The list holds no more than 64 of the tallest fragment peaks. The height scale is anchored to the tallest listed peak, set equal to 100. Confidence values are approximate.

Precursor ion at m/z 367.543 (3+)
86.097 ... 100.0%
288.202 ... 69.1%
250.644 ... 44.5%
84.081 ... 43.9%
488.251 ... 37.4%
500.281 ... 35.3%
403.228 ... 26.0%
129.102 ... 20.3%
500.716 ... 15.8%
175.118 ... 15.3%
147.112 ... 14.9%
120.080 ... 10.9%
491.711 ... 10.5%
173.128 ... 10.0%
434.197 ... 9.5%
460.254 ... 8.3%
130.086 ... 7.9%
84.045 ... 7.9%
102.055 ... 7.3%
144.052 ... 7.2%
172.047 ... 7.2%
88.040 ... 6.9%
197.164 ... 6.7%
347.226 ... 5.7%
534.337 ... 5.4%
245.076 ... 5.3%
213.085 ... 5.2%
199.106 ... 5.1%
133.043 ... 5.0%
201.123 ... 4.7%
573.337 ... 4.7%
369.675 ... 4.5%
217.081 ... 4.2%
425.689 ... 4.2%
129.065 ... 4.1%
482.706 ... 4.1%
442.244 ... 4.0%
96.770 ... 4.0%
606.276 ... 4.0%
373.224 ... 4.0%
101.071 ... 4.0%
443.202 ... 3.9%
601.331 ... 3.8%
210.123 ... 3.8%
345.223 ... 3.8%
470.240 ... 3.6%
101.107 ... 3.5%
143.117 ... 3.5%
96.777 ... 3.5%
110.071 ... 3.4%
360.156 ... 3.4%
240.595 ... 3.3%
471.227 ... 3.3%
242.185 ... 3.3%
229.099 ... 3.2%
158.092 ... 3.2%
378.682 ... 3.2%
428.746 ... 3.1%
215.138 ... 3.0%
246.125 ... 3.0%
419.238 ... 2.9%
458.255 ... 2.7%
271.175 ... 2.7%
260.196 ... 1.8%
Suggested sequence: KIMDLPDLR
P(correct): 99%
Modified residues: none; Chemical formula: C48H85N13O14S; Calculated monoisotopic mass: 1099.6060 Da; Bonds covered: 7 of 8; Measured neutral mass: 1099.607 Da
Fragment assignments:
ion	m/z
immonium K-17	84.081
immonium L/I	86.097
immonium D	88.040
a1	101.107
y1-17	158.092
y1	175.118
PD internal	213.085
b2	242.185
y4^2+	250.644
y2-17	271.175
y2	288.202
IMD internal	360.156
b3	373.224
y3	403.228
a4	460.254
b4-18	470.240
b4-17	471.227
b4	488.251
y4	500.281
a5	573.337
b5	601.331

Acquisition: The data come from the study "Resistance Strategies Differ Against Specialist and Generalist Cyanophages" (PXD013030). Experimental condition: organism: Synechococcus; treatment: cyanophage infection. The protease here was trypsin. Note that the data were acquired on Q Exactive with HCD fragmentation.